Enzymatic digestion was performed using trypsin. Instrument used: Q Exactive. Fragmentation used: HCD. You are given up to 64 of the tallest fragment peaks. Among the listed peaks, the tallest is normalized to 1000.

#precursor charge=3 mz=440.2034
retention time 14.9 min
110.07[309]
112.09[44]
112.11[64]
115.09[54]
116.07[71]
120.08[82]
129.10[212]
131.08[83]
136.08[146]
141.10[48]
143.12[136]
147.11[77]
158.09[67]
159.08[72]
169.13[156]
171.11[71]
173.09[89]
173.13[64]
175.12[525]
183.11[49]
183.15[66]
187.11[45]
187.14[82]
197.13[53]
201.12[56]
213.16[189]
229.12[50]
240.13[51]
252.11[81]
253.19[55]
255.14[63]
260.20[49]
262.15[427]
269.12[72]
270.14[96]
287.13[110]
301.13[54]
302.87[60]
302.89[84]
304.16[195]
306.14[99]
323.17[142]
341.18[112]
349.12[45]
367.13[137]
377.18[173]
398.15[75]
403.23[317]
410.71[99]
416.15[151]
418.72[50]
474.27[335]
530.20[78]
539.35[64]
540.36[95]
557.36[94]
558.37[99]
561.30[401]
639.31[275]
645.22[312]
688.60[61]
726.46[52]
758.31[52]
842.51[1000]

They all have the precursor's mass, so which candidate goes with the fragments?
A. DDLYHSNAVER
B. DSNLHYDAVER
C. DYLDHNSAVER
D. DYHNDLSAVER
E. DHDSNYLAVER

D: DYHNDLSAVER. Series b and y, matched ions: 4 for A, 4 for B, 6 for C, 9 for D and 4 for E.

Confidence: 0.99
Marked peaks: 175.12 [y1+]; 561.30 [y5+]; 474.27 [y4+]; 403.23 [y3+]; 645.22 [b5+]; 110.07 [immonium H]; 304.16 [y2+]; 416.15 [b3+]; 136.08 [immonium Y]; 367.13 [internal HND]; 287.13 [y2-NH3+]; 530.20 [b4+]; 398.15 [b3-H2O+]; 158.09 [y1-NH3+]; 758.31 [b6+]; 112.09 [immonium R-NH3]